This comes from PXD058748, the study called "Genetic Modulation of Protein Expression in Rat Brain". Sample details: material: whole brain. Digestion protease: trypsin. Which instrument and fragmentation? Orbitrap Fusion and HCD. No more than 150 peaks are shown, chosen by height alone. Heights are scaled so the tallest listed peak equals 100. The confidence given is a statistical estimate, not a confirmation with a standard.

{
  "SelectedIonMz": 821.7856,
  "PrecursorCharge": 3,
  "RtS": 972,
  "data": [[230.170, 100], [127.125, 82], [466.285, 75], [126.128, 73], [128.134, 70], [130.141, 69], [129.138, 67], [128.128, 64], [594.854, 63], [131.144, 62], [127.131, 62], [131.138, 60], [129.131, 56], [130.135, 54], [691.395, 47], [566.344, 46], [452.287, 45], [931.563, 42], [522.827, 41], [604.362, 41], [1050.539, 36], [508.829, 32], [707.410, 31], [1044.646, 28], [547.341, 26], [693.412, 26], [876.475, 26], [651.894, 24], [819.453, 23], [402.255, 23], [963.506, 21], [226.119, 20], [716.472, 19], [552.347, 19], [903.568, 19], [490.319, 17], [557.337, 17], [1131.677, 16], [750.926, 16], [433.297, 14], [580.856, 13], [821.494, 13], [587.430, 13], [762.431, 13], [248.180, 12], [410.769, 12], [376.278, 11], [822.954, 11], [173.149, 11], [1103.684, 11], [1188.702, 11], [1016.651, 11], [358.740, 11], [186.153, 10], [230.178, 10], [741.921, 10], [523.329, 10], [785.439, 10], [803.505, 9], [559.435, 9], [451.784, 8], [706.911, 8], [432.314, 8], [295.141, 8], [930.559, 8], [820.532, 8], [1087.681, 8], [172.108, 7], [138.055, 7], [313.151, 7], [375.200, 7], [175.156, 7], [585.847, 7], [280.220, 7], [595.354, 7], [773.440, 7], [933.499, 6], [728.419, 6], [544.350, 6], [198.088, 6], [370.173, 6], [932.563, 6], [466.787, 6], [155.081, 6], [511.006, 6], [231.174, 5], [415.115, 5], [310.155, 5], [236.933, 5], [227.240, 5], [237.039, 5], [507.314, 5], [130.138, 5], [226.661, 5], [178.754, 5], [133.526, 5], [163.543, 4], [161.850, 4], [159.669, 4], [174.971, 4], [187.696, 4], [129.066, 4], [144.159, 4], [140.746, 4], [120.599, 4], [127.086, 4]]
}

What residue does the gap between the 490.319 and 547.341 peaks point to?
Here the gap is 57.022, a match for glycine (G) with its residue mass of 57.021.

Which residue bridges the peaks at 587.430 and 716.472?
It works out to 129.042, which fits glutamate (E) (residue mass 129.043).

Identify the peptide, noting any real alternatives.
[TMT6plex]-K[TMT6plex]ESQLSGPQSSGGASGGGGK[TMT6plex]
Certainty: 99%

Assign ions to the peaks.
126.13,tag reporter
127.09,internal GP-CO
127.13,tag reporter
127.13,tag reporter
128.13,tag reporter
128.13,tag reporter
129.07,internal GA
129.13,tag reporter
129.14,tag reporter
130.14,tag reporter
130.14,tag reporter
130.14,tag reporter
131.14,tag reporter
131.14,tag reporter
155.08,internal GP
226.12,internal PQ
230.17,tag ion
231.17,tag ion iso1
295.14,internal PQS-H2O
313.15,internal PQS
358.74,b2++
370.17,internal SGPQ
376.28,y1
402.26,b3++
433.30,y2
466.29,b4++
466.79,b4++ iso1
490.32,y3
522.83,b5++
523.33,b5++ iso1
547.34,y4
557.34,b6-H2O++
559.44,a1
566.34,b6++
585.85,b7-H2O++
587.43,b1
594.85,b7++
595.35,b7++ iso1
604.36,y5
691.40,y6
707.41,b9++
716.47,b2
741.92,b10-H2O++
750.93,b10++
762.43,y7
785.44,b11-H2O++
803.51,b3
819.45,y8
876.48,y9
903.57,a4
931.56,b4
932.56,b4 iso1
963.51,y10
1016.65,a5
1044.65,b5
1050.54,y11
1103.68,a6
1131.68,b6
1188.70,b7